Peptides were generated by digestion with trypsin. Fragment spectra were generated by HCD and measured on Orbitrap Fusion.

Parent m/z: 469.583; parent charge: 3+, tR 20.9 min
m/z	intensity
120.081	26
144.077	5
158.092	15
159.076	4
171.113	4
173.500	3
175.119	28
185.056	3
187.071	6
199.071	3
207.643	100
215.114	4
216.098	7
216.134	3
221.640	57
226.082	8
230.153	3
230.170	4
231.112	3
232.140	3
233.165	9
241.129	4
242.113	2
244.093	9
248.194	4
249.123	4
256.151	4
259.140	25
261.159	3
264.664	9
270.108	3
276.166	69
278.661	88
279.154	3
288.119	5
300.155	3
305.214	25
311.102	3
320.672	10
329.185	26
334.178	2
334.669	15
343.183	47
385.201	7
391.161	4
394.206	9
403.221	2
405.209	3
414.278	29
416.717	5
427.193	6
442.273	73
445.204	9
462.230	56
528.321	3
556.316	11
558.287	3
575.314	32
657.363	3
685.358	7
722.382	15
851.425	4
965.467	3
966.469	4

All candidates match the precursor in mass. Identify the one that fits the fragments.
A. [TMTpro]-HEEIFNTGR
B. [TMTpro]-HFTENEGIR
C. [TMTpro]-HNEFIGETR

(C)

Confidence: 0.99
Identified fragments: 175.119 y1 | 276.166 y2 | 405.209 y3 | 462.230 y4 | 575.314 y5 | 722.382 y6 | 851.425 y7 | 965.467 y8 | 442.273 b1 | 221.640 b1++ | 556.316 b2 | 278.661 b2++ | 685.358 b3 | 343.183 b3++ | 416.717 b4++ | 158.092 y1-NH3 | 259.140 y2-NH3 | 445.204 y4-NH3 | 558.287 y5-NH3 | 279.154 y5-H2O++ | 334.178 b3-H2O++ | 334.669 b3-NH3++ | 414.278 a1 | 528.321 a2 | 657.363 a3 | 159.076 internal GE-CO | 171.113 internal IG | 187.071 internal GE | 216.098 internal NE-CO | 226.082 internal NE-H2O | 233.165 internal FI-CO | 244.093 internal NE | 261.159 internal FI | 270.108 internal GET-H2O | 288.119 internal GET | 300.155 internal IGE | 391.161 internal NEF | 120.081 F immonium | 305.214 whole tag